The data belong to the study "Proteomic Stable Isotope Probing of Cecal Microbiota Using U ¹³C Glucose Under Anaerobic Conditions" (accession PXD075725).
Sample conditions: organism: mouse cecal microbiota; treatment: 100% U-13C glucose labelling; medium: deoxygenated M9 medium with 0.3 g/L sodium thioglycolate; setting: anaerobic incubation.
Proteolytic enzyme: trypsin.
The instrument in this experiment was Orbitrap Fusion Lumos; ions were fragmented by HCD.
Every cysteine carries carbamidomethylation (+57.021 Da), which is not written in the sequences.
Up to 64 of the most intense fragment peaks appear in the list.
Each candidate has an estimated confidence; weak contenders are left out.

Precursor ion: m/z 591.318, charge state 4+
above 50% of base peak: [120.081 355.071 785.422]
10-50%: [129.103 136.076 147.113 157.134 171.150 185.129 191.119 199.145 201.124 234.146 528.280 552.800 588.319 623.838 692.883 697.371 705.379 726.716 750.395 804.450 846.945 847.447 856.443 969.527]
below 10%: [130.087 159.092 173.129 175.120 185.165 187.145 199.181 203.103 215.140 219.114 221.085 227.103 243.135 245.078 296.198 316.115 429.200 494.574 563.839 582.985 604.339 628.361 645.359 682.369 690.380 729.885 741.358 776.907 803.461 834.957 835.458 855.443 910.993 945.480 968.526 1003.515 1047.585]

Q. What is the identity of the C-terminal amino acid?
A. K (lysine).

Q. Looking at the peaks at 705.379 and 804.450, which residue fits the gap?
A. The interval measures 99.071 and matches valine (V), residue mass 99.068.

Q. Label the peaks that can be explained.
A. y1 +K (147.113); y2 +S (234.146); y7 (705.379); y8 +V (804.450); y11^2 +GDK (552.800); y12^2 +A (588.319); y13^2 +A (623.838); y14^2 +F (697.371); y17^2 +ADI (846.945); y18^2 +K (910.993); y19^3 +I (645.359); y21^3 +DE (726.716); y22^3 +A (750.395); b2 +LA (185.129); b4 +DE (429.200); b8 (856.443); b9 +I (969.527); y1-H2O (129.103); y1-NH3 (130.087); y4-NH3^2 (201.124); a2 (157.134); internal-FA-CO (191.119); internal-EI-CO (215.140); internal-FA (219.114); internal-EI (243.135); internal-DE (245.078); internal-ADE (316.115); F immonium (120.081); y17^2 iso1 (847.447)

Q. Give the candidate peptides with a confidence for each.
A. LADEIKADIFAAGDKVDATAISK
Posterior probability: 0.99
Runners-up: none close
Likely co-fragmented peptide: KVGENPVMLLQQISSK (3+, m/z 591.00): b5 (528.280); y6 (690.380); y7 (803.461); b8 (855.443); b9 (968.526); y9 (1047.585)